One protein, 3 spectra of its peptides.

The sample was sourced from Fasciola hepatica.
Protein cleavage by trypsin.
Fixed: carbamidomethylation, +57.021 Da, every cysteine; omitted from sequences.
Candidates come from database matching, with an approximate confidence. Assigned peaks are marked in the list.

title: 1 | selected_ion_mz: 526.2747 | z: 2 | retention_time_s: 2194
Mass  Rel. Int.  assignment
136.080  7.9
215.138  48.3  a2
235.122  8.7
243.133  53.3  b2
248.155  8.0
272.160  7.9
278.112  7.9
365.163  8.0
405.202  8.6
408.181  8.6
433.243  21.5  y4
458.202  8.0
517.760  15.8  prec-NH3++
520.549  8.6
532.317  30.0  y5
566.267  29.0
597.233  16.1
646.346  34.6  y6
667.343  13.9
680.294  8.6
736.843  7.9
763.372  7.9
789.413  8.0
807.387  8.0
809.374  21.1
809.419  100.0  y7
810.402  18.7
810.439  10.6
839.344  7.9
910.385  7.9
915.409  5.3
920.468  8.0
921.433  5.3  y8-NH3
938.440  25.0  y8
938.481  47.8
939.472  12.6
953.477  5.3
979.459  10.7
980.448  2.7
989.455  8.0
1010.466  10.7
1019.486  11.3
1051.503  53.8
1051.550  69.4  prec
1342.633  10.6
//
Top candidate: IEYNVANTK
Conf.: firm, 99%

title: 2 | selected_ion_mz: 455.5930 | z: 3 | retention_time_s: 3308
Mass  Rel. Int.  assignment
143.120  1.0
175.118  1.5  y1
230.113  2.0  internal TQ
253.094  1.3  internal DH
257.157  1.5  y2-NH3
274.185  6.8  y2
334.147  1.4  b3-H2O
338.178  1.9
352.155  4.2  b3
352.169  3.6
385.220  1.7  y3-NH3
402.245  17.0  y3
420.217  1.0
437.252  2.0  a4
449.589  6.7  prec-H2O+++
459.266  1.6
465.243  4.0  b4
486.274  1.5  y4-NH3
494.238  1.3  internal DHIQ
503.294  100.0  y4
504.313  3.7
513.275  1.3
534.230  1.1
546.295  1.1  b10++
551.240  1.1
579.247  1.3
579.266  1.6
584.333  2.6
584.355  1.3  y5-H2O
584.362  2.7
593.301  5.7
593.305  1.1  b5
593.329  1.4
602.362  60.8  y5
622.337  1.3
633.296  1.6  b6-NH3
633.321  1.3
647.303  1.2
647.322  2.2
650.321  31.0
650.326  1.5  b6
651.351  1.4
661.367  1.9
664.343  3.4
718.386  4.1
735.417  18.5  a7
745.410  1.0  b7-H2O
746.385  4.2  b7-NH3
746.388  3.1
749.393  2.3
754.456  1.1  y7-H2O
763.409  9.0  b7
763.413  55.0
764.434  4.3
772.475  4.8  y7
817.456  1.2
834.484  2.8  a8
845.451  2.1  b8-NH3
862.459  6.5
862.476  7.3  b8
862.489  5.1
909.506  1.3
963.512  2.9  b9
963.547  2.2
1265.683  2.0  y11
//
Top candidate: VDHIQGLVTQVR
Conf.: firm, 99%

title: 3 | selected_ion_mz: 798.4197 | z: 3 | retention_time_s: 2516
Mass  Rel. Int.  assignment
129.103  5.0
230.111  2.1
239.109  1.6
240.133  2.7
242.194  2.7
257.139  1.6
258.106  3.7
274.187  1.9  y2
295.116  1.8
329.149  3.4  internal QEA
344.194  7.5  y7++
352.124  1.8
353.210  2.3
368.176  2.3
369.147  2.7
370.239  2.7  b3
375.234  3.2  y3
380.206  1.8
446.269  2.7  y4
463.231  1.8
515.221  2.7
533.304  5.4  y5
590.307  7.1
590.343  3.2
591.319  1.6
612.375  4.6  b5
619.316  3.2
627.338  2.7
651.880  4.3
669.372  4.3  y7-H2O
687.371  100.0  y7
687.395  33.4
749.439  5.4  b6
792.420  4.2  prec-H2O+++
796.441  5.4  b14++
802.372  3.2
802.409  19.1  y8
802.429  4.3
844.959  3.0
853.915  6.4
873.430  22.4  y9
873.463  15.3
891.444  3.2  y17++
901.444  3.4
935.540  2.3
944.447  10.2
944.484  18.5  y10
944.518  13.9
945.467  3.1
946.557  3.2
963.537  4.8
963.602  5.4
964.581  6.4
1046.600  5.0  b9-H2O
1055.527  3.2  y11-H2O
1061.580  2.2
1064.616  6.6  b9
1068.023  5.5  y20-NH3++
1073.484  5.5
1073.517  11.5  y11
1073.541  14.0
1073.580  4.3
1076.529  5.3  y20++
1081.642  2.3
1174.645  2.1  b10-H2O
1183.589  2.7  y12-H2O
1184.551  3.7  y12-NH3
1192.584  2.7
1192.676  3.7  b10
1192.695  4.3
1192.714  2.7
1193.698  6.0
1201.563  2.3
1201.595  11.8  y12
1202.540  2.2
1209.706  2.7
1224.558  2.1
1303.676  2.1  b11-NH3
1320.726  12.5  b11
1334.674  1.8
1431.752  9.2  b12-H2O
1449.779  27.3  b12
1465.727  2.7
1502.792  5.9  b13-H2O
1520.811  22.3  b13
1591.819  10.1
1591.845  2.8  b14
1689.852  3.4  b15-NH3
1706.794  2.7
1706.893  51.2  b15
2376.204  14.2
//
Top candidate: IKQLEHTITQQEAADPGSATVR
Conf.: firm, 99%

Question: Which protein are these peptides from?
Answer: S-syntaxin (D915_005119, A0A4E0R5H0).

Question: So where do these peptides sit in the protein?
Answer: VDHIQGLVTQVR (51-62), IKQLEHTITQQEAADPGSATVR (100-121), IEYNVANTK (240-248).

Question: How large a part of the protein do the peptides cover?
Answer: The peptides include 43 of the 298 residues of the protein (14%).